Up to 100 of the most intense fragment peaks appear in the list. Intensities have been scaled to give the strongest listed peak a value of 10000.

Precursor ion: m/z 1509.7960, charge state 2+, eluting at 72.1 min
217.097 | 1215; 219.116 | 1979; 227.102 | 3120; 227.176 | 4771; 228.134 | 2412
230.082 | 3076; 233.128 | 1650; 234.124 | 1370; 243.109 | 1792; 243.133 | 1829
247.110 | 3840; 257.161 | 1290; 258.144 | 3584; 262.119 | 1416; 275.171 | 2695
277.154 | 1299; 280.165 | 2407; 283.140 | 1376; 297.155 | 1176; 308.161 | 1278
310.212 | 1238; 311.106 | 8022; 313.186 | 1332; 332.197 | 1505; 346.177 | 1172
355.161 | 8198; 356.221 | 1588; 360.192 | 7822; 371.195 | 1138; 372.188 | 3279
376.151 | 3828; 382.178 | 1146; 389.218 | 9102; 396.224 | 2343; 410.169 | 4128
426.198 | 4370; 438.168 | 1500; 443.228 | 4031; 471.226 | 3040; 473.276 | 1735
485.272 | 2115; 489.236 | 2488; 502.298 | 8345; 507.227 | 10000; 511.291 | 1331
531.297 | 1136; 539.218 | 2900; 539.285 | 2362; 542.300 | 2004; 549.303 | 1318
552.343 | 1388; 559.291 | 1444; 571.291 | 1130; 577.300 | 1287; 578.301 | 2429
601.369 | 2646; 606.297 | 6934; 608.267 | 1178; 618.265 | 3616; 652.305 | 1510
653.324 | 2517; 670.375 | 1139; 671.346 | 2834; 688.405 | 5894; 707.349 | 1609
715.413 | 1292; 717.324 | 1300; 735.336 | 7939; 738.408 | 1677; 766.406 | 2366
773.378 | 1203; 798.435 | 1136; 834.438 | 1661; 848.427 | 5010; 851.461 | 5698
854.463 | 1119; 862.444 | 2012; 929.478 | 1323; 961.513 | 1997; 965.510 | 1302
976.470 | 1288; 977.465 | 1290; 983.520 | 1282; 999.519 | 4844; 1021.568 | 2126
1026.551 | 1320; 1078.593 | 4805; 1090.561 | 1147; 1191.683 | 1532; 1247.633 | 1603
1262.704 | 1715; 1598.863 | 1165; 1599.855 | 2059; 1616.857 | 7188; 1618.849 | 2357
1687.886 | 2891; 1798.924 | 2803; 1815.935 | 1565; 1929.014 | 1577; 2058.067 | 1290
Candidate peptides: {"LLEPVYM[+15.9949]VEIQAPEQALGGIYSVLNQK": "secure, 99%"}
Modified residues: oxidation on M7 | Molecular formula: C137H220N32O42S | Theoretical neutral mass: 3017.5784 Da | Error: -0.3 ppm | Matched intensity: 57% | Order not shown by the fragments: P4-V5, P13-Q15, G19-I20, Q26-K27
Peak labels:
- 227.176: b2
- 228.134: internal LGG
- 257.161: y2-H2O
- 258.144: y2-NH3
- 275.171: y2
- 297.155: internal QAP
- 313.186: internal IQA
- 355.161: internal PEQ
- 356.221: b3
- 360.192: internal PVY
- 371.195: internal EIQ
- 372.188: y3-NH3
- 389.218: y3
- 426.198: internal QAPE
- 485.272: y4-NH3
- 489.236: internal EPVY
- 502.298: y4
- 507.227: internal PVYM[+15.9949]
- 539.218: internal YM[+15.9949]VE
- 539.285: internal PEQAL
- 552.343: b5
- 601.369: y5
- 606.297: internal PVYM[+15.9949]V
- 670.375: y6-H2O
- 688.405: y6
- 715.413: b6
- 735.336: internal PVYM[+15.9949]VE
- 834.438: y7-NH3
- 851.461: y7
- 862.444: b7
- 961.513: b8
- 1021.568: y9
- 1026.551: b9-CH4SO
- 1078.593: y10
- 1090.561: b9
- 1191.683: y11
- 1262.704: y12
- 1598.863: y15-H2O
- 1599.855: y15-NH3
- 1616.857: y15
- 1687.886: y16
- 1798.924: y17-NH3
- 1815.935: y17
- 1929.014: y18
- 2058.067: y19

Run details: Protein cleavage by trypsin. MS2 fragmentation method: HCD.